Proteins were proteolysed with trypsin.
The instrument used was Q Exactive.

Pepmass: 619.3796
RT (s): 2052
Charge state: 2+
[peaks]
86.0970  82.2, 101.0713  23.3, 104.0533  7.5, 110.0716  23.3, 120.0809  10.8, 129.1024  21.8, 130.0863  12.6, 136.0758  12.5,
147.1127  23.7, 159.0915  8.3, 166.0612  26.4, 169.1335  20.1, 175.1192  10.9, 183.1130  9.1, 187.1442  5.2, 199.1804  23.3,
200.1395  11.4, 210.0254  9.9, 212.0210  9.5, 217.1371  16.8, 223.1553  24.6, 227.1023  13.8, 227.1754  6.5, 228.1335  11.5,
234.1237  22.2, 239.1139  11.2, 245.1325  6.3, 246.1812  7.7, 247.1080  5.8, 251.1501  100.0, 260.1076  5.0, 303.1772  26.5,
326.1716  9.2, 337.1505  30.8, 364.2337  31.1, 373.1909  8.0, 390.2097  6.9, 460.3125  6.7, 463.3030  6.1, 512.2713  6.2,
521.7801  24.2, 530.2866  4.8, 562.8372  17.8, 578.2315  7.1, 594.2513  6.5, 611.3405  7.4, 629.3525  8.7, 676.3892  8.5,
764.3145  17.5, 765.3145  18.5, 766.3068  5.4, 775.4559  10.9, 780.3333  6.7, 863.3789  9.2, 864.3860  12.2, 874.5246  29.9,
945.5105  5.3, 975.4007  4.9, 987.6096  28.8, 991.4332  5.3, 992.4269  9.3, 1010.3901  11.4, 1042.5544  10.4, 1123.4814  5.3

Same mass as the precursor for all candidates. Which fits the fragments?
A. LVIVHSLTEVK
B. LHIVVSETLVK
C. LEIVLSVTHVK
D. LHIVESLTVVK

The answer is B.

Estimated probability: 0.99
Fragment matches: {"imm L/I": 86.0970, "imm H": 110.0716, "y1-H2O": 129.1024, "y1-NH3": 130.0863, "y1": 147.1127, "a2": 223.1553, "y2": 246.1812, "b2": 251.1501, "b3": 364.2337, "y4": 460.3125, "b4": 463.3030, "y10^2+": 562.8372, "y6": 676.3892, "y7": 775.4559, "y8": 874.5246, "y9": 987.6096}
Another precursor seems to contribute: LMQVWC[Carbamidomethyl]DQR (2+, m/z 618.29): y1 175.1192, b2 245.1325, y2 303.1772, b3 373.1909, y4 578.2315, y5 764.3145, y6 863.3789